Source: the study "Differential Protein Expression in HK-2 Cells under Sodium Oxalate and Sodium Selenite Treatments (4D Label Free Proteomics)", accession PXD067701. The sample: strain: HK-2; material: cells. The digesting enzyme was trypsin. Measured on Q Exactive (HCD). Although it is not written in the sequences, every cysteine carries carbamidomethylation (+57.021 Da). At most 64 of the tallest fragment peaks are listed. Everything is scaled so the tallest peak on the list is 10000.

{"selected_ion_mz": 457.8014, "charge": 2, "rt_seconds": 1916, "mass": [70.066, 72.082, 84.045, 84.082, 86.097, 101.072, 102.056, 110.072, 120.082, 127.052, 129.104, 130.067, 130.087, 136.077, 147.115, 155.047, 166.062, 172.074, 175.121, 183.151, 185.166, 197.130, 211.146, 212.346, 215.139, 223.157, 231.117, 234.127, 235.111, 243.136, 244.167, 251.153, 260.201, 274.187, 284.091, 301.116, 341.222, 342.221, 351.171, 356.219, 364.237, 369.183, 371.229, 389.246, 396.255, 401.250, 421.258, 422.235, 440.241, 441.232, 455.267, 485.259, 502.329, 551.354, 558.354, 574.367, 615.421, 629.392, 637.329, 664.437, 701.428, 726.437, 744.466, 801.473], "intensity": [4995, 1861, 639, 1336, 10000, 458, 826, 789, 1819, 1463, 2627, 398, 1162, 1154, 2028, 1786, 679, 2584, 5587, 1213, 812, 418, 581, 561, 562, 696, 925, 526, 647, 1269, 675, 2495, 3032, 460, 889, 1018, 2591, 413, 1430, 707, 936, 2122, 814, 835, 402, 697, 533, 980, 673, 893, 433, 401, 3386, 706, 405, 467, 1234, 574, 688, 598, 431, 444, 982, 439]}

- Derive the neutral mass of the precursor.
  Result 913.588 Da; calc: (m/z − 1.00728) × 2.

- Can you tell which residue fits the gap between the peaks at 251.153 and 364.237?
  Between the peaks lies a gap of 113.084, matching leucine or isoleucine (L/I), for which the residue mass is 113.084.

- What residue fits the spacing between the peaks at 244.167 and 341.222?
  Difference 97.055, in line with proline (P) (residue mass 97.053).

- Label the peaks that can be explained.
  imm. P 70.066
imm. K-NH3 84.082
imm. L/I 86.097
imm. H 110.072
y1-H2O 129.104
y1-NH3 130.087
y1 147.115
a2 223.157
y2 244.167
b2 251.153
y3 341.222
b3 364.237
y7 2+ 401.250
y5 551.354
b5 574.367
y6 664.437

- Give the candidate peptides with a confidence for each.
  1) IHIPLPPK [very strong]

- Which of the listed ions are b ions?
  b2, b3 and b5.

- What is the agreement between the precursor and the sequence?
  The calculated value is m/z 457.7947, and the resulting error is +14.6 ppm.

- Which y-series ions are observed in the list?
  y1, y2, y3, y5, y6 and y7.

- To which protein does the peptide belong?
  26S proteasome regulatory subunit 7 (PSMC2, P35998), residues 149 to 156.